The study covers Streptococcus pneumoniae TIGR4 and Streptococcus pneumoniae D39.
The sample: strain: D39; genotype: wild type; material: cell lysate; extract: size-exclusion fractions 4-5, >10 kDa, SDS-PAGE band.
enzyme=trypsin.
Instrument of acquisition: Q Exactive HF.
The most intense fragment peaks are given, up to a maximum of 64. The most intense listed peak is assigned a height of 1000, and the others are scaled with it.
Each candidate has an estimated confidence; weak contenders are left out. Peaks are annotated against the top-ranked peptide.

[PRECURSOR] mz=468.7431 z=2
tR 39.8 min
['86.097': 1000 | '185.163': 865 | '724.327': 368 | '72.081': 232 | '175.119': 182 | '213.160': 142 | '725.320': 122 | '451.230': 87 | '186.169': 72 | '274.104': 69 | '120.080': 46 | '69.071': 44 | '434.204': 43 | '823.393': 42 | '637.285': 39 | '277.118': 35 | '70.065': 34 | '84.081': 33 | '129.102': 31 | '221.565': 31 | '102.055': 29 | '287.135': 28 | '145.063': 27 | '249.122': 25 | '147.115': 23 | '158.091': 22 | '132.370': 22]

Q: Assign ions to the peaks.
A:
| m/z | ion |
|---|---|
| 175.119 | y1 |
| 451.230 | y3 |
| 724.327 | y6 |
| 823.393 | y7 |
| 213.160 | b2 |
| 158.091 | y1-NH3 |
| 287.135 | y2-NH3 |
| 434.204 | y3-NH3 |
| 185.163 | a2 |
| 249.122 | int EF-CO |
| 274.104 | int SGE |
| 277.118 | int EF |
| 72.081 | immonium V |
| 86.097 | immonium L/I |
| 102.055 | immonium E |
| 120.080 | immonium F |

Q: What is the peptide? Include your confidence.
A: IVSGEFER
Posterior probability: 0.99
Other candidates: n/a